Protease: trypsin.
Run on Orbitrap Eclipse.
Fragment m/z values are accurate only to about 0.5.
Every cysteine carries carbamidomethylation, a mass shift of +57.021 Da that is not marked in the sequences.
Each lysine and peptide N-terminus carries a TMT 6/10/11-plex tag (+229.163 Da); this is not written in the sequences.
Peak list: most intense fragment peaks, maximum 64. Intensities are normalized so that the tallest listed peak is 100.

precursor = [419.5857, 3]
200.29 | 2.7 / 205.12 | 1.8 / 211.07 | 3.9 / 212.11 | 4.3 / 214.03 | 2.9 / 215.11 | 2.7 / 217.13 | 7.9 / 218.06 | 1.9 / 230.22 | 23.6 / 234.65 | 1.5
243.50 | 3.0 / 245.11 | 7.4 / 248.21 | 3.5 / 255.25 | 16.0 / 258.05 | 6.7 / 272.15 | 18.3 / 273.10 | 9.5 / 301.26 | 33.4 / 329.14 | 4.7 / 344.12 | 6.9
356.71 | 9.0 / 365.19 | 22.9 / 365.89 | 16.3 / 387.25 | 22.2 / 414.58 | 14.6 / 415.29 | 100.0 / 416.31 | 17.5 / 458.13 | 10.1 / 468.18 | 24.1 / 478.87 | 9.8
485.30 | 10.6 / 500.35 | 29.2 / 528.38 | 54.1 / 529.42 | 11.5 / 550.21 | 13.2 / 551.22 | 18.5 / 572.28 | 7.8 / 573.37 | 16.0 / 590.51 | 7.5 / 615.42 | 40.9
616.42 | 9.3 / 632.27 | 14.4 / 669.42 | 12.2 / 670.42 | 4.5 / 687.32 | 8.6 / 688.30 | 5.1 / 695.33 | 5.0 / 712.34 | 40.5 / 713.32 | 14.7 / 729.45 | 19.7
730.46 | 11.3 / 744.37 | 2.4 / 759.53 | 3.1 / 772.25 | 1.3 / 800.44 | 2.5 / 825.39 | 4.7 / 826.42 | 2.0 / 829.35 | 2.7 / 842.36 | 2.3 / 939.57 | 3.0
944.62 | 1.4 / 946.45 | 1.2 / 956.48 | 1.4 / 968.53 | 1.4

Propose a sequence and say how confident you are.
ANLPFGRPR
Confidence: 99%

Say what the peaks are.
{"255.25": "y(2)-NH3", "272.15": "y(2)", "301.26": "b(1)", "365.19": "y(6)²⁺", "415.29": "b(2) or b(6)²⁺", "478.87": "y(8)²⁺", "485.30": "y(4)", "500.35": "a(3)", "528.38": "b(3)", "529.42": "b(3)+i", "632.27": "y(5)", "729.45": "y(6)", "730.46": "y(6)+i", "939.57": "y(8)-NH3", "956.48": "y(8)"}

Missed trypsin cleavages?
No site was missed.

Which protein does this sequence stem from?
Ectonucleotide pyrophosphatase/phosphodiesterase family member 3 (Enpp3, Q6DYE8), residues 606 to 614.

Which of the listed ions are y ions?
y2, y4, y5, y6 and y8.